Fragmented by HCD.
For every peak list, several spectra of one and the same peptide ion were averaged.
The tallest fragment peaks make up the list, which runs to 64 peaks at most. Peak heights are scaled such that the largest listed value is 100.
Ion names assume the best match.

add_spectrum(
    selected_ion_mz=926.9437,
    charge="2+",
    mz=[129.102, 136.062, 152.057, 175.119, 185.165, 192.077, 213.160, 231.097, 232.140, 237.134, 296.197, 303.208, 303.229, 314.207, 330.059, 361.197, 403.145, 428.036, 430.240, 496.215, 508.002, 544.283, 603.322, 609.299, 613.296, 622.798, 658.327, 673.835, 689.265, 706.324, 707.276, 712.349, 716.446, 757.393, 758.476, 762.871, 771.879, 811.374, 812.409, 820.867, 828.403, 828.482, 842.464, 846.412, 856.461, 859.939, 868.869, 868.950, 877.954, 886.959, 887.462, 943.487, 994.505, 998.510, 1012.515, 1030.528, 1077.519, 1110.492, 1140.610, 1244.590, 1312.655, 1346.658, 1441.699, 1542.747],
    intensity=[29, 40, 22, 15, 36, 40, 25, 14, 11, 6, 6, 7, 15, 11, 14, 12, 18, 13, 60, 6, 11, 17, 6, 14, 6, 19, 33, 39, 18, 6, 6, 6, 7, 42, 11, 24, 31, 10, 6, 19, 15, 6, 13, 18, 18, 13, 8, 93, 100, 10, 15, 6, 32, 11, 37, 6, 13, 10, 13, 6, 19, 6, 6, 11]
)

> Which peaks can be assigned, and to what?
y1 +R at 175.119 | y2 +G at 232.140 | y4 +PT at 430.240 | y5 +N at 544.283 | y6 +N at 658.327 | y7 +V at 757.393 | y8 +V at 856.461 | y9 +S at 943.487 | y10 +S(+79.97) at 1110.492 | y15²⁺ at 820.867 | b2 +IV at 213.160 | b3 +T at 314.207 | b15²⁺ at 811.374 | y10-H3PO4 at 1012.515 | y11-H3PO4 at 1140.610 | y13-H3PO4 at 1312.655 | y14-H3PO4 at 1441.699 | y15-H3PO4 at 1542.747 | y15-H3PO4²⁺ at 771.879 | b3-H2O at 296.197 | b8-H3PO4 at 812.409 | b10-H3PO4 at 998.510 | a2 at 185.165 | precursor-H3PO4²⁺ at 877.954 | int TE at 231.097 | int TEGD at 403.145

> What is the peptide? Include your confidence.
IVTEGDKS(+79.97)SVVNNPTGR
Chance of being right: 85%
Alternative assignments: IVTEGDKSS(+79.97)VVNNPTGR, 10%
Localization is not certain.

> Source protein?
Stationary-phase-induced ribosome-associated protein (sra, P68191), residues 23 to 39.

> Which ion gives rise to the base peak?
Ion: precursor-H3PO4²⁺. m/z: 877.954. Corresponds to the whole peptide after loss of phosphoric acid.

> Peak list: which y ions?
y1, y2, y4, y5, y6, y7, y8, y9, y10 and y15.

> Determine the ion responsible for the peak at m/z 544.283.
Peak m/z 544.283 -> y5: the last 5 residues (NPTGR), charge 1+.